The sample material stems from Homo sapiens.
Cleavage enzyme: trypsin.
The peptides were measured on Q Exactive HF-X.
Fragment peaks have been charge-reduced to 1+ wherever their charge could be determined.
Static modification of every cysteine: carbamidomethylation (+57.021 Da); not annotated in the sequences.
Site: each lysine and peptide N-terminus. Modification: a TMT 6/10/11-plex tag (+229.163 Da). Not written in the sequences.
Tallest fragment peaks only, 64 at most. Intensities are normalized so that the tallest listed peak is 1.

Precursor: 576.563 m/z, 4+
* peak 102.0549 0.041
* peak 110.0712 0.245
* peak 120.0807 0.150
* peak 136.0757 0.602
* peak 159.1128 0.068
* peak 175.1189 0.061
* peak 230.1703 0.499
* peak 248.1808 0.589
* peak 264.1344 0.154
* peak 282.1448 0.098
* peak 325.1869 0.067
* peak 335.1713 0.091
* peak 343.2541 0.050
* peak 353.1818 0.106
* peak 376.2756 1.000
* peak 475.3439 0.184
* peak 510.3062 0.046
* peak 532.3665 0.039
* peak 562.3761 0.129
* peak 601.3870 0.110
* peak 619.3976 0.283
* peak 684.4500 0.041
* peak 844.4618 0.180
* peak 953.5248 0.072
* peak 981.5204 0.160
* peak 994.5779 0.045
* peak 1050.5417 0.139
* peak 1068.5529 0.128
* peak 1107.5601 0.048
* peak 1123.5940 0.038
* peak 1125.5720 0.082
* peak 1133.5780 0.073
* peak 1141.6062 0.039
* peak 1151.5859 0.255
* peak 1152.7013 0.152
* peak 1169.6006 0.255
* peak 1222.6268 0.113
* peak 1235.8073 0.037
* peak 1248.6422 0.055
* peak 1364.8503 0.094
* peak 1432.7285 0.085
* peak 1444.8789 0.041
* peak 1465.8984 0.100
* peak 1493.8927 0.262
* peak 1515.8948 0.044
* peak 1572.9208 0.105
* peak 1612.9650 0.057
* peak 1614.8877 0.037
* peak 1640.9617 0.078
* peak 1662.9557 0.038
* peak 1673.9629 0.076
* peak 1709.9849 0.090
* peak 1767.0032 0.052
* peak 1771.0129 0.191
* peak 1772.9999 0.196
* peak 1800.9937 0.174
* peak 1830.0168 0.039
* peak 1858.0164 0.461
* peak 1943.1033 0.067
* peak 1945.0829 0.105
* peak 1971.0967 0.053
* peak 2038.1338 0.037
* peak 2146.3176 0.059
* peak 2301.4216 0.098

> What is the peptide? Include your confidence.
{"LSLEGDHSTPPSAYGSVK": "almost certain"}

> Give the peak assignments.
376.2756: y1+
475.3439: y2+
562.3761: y3+
619.3976: y4+
343.2541: b1+
844.4618: b6+
981.5204: b7+
1068.5529: b8+
1169.6006: b9+
601.3870: y4-H2O+
1050.5417: b8-H2O+
1151.5859: b9-H2O+
1248.6422: b10-H2O+
1432.7285: b12-H2O+
953.5248: a7+
1141.6062: a9+
264.1344: internal PPS-H2O
282.1448: internal PPS
353.1818: internal PPSA
102.0549: imm(E)
110.0712: imm(H)
136.0757: imm(Y)
230.1703: tag ion